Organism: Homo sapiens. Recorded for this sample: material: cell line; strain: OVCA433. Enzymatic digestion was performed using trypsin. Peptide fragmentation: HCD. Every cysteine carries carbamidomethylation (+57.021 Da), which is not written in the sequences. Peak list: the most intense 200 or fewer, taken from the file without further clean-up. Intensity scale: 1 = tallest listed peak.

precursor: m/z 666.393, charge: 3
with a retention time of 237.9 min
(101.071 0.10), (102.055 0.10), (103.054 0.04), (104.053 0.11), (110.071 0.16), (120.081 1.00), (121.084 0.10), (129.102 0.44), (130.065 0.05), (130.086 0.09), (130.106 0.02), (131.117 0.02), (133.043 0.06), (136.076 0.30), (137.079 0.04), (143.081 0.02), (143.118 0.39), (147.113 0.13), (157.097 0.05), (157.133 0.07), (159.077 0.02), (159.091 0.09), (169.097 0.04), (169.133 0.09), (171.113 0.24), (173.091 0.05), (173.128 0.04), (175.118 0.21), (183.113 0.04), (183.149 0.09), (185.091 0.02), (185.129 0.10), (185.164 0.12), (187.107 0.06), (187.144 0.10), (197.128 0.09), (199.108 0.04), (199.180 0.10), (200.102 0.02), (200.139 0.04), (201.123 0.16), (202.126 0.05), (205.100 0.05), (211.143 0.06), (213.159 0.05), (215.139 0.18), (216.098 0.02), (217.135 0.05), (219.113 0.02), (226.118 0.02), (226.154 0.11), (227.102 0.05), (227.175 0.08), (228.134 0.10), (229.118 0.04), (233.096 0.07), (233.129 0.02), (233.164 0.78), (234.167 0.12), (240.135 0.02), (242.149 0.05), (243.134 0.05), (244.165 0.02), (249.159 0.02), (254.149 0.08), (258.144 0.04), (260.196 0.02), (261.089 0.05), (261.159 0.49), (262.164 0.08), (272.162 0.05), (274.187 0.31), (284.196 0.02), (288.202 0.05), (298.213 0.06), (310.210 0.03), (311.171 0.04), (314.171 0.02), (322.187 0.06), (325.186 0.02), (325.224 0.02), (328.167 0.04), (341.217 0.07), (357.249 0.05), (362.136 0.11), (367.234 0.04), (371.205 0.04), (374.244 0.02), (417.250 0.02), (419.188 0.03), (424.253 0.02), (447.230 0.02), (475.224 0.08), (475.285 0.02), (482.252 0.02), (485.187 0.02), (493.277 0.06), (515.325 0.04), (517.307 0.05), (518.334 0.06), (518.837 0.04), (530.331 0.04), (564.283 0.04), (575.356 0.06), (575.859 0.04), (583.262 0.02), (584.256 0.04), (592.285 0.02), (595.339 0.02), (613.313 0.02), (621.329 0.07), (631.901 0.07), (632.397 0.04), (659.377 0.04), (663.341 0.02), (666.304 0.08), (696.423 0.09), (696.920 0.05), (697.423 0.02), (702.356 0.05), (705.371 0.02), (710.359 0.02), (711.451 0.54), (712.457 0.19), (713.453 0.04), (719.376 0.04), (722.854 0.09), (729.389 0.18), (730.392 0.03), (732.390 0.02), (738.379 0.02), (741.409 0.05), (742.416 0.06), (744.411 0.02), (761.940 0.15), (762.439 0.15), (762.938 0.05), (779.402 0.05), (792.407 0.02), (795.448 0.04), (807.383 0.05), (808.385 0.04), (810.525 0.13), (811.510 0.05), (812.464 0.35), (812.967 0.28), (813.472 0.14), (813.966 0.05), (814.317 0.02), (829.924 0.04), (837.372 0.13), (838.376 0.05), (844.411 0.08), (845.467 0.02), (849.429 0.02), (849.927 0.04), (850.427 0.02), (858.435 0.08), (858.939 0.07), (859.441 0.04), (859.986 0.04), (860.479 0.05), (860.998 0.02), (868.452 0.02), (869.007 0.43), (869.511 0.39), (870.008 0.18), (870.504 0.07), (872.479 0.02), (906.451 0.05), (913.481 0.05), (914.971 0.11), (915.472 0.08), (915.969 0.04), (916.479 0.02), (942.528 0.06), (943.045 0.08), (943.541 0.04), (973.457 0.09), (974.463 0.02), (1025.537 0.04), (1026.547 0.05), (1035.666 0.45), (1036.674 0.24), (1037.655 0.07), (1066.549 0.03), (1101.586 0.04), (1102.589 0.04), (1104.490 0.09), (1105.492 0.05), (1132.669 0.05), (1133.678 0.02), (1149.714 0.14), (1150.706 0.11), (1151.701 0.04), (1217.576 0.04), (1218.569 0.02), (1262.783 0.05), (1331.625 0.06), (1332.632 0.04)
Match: LFLTMEINPKVPVNLLR
Confidence: 99%
Protein match: Cytoplasmic dynein 1 heavy chain 1 (DYNC1H1, Q14204); Organism: Homo sapiens; Measured neutral mass: 1996.157 Da
Peak annotations: 102.055 -> imm. E | 104.053 -> imm. M | 120.081 -> imm. F | 121.084 -> imm. F 13C | 169.133 -> internal VP-CO | 175.118 -> y1 | 187.144 -> internal LT-CO | 197.128 -> internal VP | 199.180 -> internal LL-CO | 200.139 -> internal IN-CO | 205.100 -> internal TM-CO | 215.139 -> internal LT | 226.154 -> internal PK | 227.175 -> internal LL | 228.134 -> internal IN | 233.096 -> internal TM | 233.164 -> a2 | 234.167 -> a2 13C | 243.134 -> internal EI | 261.089 -> internal ME | 261.159 -> b2 | 262.164 -> b2 13C | 288.202 -> y2 | 311.171 -> internal PVN | 325.186 -> internal INP | 325.224 -> internal PKV | 341.217 -> internal NLL | 362.136 -> internal TME | 374.244 -> b3 | 424.253 -> internal PVNL | 475.224 -> internal LTME | 475.285 -> b4 | 515.325 -> y4 | 518.334 -> y9++ | 518.837 -> y9++ 13C | 575.356 -> y10++ | 575.859 -> y10++ 13C | 631.901 -> y11++ | 632.397 -> y11++ 13C | 696.423 -> y12++ | 696.920 -> y12++ 13C | 697.423 -> y12++ 13C2 | 711.451 -> y6 | 712.457 -> y6 13C | 761.940 -> y13++ | 762.439 -> y13++ 13C | 762.938 -> y13++ 13C2 | 810.525 -> y7 | 812.464 -> y14++ | 812.967 -> y14++ 13C | 813.472 -> y14++ 13C2 | 869.007 -> y15++ | 869.511 -> y15++ 13C | 870.008 -> y15++ 13C2 | 870.504 -> y15++ 13C3 | 1035.666 -> y9 | 1036.674 -> y9 13C | 1132.669 -> y10-NH3 | 1133.678 -> y10-NH3 13C | 1149.714 -> y10 | 1262.783 -> y11